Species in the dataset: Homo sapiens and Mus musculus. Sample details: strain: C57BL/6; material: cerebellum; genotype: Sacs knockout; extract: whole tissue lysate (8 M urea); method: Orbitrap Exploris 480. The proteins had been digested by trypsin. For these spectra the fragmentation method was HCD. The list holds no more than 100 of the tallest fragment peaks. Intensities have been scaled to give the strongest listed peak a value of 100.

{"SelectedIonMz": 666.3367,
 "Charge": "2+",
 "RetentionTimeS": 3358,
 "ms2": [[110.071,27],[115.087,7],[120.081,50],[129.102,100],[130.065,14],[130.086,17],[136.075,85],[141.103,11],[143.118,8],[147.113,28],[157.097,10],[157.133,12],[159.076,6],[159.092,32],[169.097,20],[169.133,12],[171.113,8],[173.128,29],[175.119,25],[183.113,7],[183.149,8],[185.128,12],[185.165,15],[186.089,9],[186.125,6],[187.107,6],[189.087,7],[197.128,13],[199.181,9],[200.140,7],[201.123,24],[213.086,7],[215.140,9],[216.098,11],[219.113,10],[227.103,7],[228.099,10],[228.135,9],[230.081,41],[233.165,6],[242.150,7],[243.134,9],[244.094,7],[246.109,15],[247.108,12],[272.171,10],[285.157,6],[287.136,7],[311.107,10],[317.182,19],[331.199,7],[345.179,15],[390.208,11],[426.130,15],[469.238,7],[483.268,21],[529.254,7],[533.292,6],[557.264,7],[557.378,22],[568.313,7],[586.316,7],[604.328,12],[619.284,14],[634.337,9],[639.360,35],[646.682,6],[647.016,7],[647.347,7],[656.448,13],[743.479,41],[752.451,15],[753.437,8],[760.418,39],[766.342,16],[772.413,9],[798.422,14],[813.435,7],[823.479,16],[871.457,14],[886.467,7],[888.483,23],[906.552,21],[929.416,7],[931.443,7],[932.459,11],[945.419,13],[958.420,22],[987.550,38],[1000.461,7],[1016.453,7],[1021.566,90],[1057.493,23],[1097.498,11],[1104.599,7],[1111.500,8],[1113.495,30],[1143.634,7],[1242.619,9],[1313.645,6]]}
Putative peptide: YM[Oxidation]DYSVGVLLR
Match confidence: almost certain, 99%
Formula: C60H94N14O18S
Precursor mass error: -0.2 ppm
Intensity explained: 20%
Observed mass: 1330.659 Da
Order not shown by the fragments: Y1-M2, G7-L10
Ion assignments:
imm Y 136.075
y1 175.119
b2-CH4SO 247.108
b2 311.107
b3 426.130
y5 557.378
precursor-CH4SO²⁺ 634.337
y6 656.448
y7 743.479
y9 1021.566